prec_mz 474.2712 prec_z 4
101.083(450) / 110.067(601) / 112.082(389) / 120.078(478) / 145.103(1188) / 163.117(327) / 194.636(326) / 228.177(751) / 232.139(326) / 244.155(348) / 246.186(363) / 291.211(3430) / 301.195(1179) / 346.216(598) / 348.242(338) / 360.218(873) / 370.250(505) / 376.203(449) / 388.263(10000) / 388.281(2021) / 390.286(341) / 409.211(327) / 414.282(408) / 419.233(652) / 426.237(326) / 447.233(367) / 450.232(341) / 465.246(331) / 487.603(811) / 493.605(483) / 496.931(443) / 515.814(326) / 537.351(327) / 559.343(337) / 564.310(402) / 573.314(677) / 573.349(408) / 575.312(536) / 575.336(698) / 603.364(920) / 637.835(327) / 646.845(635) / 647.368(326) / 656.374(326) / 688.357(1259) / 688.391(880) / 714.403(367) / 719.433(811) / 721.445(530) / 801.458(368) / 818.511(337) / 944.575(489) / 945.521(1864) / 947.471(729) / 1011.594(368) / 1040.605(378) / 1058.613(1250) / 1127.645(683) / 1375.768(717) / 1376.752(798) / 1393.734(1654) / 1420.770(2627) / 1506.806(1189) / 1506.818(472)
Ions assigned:
mz,ion
291.211,y1 +K[iTRAQ4plex]
388.263,y2 +P
194.636,y2²⁺
232.139,b1 +[iTRAQ4plex]-S
447.233,b4 +SGA
719.433,b5 +K[iTRAQ4plex]
360.218,b5²⁺
945.521,b7 +PE
1058.613,b8 +I
573.314,b9²⁺ +S
646.845,b10²⁺ +M[Oxidation]
1393.734,b11 +T
1506.806,b12 +I
1040.605,b8-H2O
1127.645,b9-H2O
564.310,b9-H2O²⁺
637.835,b10-H2O²⁺
688.357,b11-H2O²⁺
Best match: [iTRAQ4plex]-SSGAK[iTRAQ4plex]PEISM[Oxidation]TIPK[iTRAQ4plex] (99%)
Elemental formula: C74[13C]9H144N19[15N]3O25S; Monoisotopic mass: 1893.0607 Da; Mass error: -2.6 ppm; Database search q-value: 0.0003; Protein's organism: Arabidopsis thaliana

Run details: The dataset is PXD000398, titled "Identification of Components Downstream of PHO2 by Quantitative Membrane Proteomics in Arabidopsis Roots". Organism(s): Arabidopsis thaliana. Recorded for this sample: material: root; fraction: SCX fraction 48. Proteins were cut into peptides with trypsin. Recorded on TripleTOF 5600.